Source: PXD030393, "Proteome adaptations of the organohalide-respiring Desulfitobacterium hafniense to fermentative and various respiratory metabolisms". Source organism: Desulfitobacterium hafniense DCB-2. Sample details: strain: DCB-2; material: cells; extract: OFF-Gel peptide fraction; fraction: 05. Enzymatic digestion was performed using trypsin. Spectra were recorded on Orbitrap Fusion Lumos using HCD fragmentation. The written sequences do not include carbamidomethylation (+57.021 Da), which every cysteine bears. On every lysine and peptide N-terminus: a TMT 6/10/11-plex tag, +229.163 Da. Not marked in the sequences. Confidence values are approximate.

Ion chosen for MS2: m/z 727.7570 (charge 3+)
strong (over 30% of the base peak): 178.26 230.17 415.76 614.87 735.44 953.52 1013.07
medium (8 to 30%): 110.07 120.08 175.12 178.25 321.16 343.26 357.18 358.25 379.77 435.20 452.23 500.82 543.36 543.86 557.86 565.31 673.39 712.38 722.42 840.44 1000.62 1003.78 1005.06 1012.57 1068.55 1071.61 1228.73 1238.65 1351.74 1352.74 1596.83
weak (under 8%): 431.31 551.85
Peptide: KQDLGIDLQFINYR [99%]
Modifications: only the fixed ones
Chemical formula: C94[13C]8H163N23[15N]2O27
Calculated monoisotopic mass: 2180.2359 Da
Mass error: +6.1 ppm
Share of listed intensity explained: 67%
Bonds covered: 11 of 13
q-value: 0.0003
From protein: Nucleotide-binding protein Dhaf_3127 (Dhaf_3127, B8G089)
Location: 150-163
Taxon: Desulfitobacterium hafniense
Annotation:
120.08	imm F
175.12	y1
230.17	intact tag
321.16	y2-NH3
357.18	int QDL
358.25	b2++
415.76	b3++
435.20	y3-NH3
452.23	y3
500.82	b5++
565.31	y4
614.87	b7++
712.38	y5
735.44	b9++
840.44	y6
953.52	y7
1000.62	b5
1068.55	y8
1228.73	b7
1238.65	y10
1351.74	y11
1352.74	y11 isotope